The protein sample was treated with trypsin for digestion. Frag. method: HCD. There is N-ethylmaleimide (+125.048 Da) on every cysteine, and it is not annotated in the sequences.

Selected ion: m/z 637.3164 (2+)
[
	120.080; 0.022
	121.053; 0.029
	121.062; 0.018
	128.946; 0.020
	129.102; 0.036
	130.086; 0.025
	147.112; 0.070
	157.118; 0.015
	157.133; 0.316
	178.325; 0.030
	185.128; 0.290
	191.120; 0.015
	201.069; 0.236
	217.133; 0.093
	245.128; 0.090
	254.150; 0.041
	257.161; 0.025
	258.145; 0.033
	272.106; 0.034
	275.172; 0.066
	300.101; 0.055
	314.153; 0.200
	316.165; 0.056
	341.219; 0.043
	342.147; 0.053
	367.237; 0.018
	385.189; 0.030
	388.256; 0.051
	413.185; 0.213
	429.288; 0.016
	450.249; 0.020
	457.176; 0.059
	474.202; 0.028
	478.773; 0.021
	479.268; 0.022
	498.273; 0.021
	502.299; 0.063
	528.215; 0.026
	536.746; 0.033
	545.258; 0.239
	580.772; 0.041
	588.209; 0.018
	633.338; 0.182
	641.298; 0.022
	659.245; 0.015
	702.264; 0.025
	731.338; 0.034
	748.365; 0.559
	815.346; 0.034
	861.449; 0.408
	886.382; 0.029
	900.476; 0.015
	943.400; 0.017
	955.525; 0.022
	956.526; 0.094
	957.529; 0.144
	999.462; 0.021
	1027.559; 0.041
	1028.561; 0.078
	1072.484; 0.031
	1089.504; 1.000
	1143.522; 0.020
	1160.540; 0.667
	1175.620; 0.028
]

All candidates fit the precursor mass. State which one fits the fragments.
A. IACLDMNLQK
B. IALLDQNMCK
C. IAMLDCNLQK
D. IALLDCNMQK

Best fit: A

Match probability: 0.99
Fragment annotation: 147.112 is y1 +K, 275.172 is y2 +Q, 388.256 is y3 +L, 502.299 is y4 +N, 633.338 is y5 +M, 748.365 is y6 +D, 861.449 is y7 +L, 1089.504 is y8 +C, 545.258 is y8(2+), 1160.540 is y9 +A, 580.772 is y9(2+), 185.128 is b2 +IA, 413.185 is b3 +C, 641.298 is b5 +LD, 886.382 is b7 +MN, 999.462 is b8 +L, 129.102 is y1-H2O, 130.086 is y1-NH3, 257.161 is y2-H2O, 258.145 is y2-NH3, 731.338 is y6-NH3, 1072.484 is y8-NH3, 536.746 is y8-NH3(2+), 1143.522 is y9-NH3, 157.133 is a2, 385.189 is a3, 272.106 is internal AC-CO, 300.101 is internal AC, 314.153 is internal CL-CO, 342.147 is internal CL, 457.176 is internal CLD, 474.202 is internal LDMN, 528.215 is internal ACLD